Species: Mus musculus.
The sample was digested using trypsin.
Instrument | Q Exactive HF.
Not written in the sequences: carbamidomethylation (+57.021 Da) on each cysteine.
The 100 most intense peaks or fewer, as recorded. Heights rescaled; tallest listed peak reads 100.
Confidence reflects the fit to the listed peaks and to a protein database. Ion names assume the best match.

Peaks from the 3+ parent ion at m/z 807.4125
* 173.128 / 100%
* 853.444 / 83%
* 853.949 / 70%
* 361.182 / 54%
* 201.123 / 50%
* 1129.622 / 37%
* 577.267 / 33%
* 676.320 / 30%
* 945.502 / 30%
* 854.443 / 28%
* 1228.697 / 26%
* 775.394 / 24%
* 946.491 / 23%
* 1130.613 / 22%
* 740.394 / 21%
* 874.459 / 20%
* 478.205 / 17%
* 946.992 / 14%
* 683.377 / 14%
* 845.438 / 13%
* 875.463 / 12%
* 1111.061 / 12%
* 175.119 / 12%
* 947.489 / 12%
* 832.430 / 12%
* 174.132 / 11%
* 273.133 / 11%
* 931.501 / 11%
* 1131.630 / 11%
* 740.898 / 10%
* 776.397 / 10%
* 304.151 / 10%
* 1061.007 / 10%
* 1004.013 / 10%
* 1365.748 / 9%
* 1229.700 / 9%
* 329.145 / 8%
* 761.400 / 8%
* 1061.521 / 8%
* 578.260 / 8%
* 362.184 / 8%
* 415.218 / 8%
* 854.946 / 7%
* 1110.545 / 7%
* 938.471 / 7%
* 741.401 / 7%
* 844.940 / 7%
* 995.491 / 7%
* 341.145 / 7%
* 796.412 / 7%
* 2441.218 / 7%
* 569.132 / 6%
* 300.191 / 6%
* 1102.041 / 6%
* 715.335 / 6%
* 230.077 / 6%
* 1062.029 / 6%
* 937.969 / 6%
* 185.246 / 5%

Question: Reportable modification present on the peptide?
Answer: Yes, it is modified: propionylation on K12.

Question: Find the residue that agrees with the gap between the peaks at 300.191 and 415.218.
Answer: Gap: 115.027 | Match: aspartate (D) | Residue mass: 115.027

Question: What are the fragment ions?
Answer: 175.119 [y1 +R], 361.182 [y3 +GE], 676.320 [y6 +VTD], 775.394 [y7 +V], 874.459 [y8 +V], 945.502 [y9 +A], 1129.622 [y10 +K[Propionyl]], 1228.697 [y11 +V], 1365.748 [y12 +H], 683.377 [y12²⁺], 740.394 [y13²⁺ +N], 853.444 [y15²⁺ +PE], 946.491 [y16²⁺ +W], 1061.007 [y18²⁺ +DN], 1110.545 [y19²⁺ +V], 201.123 [b2 +SI], 300.191 [b3 +V], 415.218 [b4 +D], 715.335 [b6 +NW], 796.412 [y14-NH3²⁺], 844.940 [y15-NH3²⁺], 937.969 [y16-NH3²⁺], 1102.041 [y19-NH3²⁺], 173.128 [a2], 230.077 [int(DN)], 329.145 [int(VDN)], 341.145 [int(PEN)], 478.205 [int(PENH)], 174.132 [a2 iso1], 362.184 [y3 iso1], 740.898 [y13²⁺ iso1], 741.401 [y13²⁺ iso2], 776.397 [y7 iso1], 845.438 [y15-NH3²⁺ iso1], 853.949 [y15²⁺ iso1], 854.443 [y15²⁺ iso2], 854.946 [y15²⁺ iso3], 875.463 [y8 iso1], 938.471 [y16-NH3²⁺ iso1], 946.992 [y16²⁺ iso1], 947.489 [y16²⁺ iso2], 1229.700 [y11 iso1]

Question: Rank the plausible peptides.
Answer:
  SIVDNWPENHVK[Propionyl]AVVVTDGER [fairly confident, 90%]

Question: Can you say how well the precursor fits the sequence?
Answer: Calculation gives m/z 807.4117, hence an error of +1.0 ppm.

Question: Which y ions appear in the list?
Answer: y1, y3, y6, y7, y8, y9, y10, y11, y12, y13, y15, y16, y18 and y19.

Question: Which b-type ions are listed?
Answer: b2, b3, b4 and b6.

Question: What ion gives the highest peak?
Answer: The peak at m/z 173.128 comes from a2, that is, the first 2 residues (SI), charge 1+, minus CO.